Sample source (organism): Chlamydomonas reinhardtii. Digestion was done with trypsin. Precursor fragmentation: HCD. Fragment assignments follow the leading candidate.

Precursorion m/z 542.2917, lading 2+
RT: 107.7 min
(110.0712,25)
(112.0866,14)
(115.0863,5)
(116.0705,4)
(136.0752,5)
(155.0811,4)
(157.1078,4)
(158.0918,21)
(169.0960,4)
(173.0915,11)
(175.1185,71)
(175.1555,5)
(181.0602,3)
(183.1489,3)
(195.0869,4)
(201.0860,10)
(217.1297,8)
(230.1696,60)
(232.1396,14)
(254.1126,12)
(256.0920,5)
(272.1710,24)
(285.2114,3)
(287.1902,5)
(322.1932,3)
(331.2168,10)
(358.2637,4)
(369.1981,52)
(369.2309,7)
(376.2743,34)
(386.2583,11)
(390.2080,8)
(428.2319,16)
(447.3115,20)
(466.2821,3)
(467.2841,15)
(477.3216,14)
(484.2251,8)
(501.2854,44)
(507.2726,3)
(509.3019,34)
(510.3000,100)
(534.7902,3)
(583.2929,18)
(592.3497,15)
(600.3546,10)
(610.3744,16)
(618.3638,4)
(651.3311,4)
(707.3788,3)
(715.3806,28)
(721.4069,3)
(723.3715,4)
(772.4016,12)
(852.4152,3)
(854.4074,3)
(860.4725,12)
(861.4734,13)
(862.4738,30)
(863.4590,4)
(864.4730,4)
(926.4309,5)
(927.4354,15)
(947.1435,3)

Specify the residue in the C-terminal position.
Arginine (R).

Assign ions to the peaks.
- Imm-H, 110.07
- Imm-R-NH3, 112.09
- y1-H2O, 157.11
- y1-NH3, 158.09
- y1, 175.12
- intact tag, 230.17
- b1, 287.19
- a2, 358.26
- y3, 369.20
- b2, 386.26
- y4, 484.23
- b3, 501.29
- y5, 583.29
- b4, 600.35
- b5, 715.38
- b6, 772.40

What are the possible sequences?
(+229.16)-GVDVDGHR (prob. 0.99)

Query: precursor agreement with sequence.
The expected m/z is 542.2909, making the error +1.6 ppm.

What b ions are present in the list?
b1, b2, b3, b4, b5 and b6.

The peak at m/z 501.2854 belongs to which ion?
For m/z 501.2854, the assignment is b3: the first 3 residues (GVD), charge 1+.